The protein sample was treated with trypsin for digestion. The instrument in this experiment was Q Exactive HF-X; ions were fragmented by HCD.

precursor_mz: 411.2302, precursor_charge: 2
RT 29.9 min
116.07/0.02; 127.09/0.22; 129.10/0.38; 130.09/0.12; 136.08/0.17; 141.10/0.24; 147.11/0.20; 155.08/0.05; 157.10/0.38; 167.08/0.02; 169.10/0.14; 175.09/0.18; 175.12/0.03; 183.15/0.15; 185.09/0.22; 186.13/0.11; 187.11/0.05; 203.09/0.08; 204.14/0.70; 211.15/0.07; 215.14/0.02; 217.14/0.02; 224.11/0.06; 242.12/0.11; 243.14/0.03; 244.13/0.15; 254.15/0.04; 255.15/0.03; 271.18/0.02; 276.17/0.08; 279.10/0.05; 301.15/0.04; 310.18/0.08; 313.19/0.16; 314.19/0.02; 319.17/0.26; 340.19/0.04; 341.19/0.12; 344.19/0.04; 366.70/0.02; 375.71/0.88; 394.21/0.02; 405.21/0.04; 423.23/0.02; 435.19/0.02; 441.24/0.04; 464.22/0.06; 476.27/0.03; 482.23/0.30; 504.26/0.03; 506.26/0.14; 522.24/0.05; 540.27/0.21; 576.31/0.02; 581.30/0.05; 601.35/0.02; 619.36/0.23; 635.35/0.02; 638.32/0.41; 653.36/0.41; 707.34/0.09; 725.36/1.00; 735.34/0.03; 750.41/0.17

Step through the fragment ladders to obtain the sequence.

Precursor at m/z 411.2302 and 2+, hence neutral mass 820.446 Da.

Starting from water plus a proton (19.018), the y series reads from the C-terminus:
y1 147.11: +128.09 = K
y2 310.18: +163.07 = Y
y4 540.27: +230.09 = maybe E + T, or M + V; order not shown
y5 653.36: +113.09 = L/I
y6 750.41: +97.05 = P
Last y -> MH+ (whole peptide): 71.04 = A

These steps get as far as APL(230.09 Da)YK, leaving the gaps open. I and L are not distinguished.

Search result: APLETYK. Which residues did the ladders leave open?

230.09 Da is ET, whose residues add up to 230.090.
Peptide mass: 820.433 Da (calculated).

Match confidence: 99%
Marked peaks:
- y6++, 375.71
- y5+, 653.36
- y1-H2O+, 129.10
- a2+, 141.10
- y4+, 540.27
- y1+, 147.11
- y6+, 750.41
- imm Y, 136.08
- b2+, 169.10
- y1-NH3+, 130.09
- y2+, 310.18
- internal-PLET, 441.24
- internal-PLE, 340.19
- internal-LET, 344.19
- y6-H2O++, 366.70
- y5-H2O+, 635.35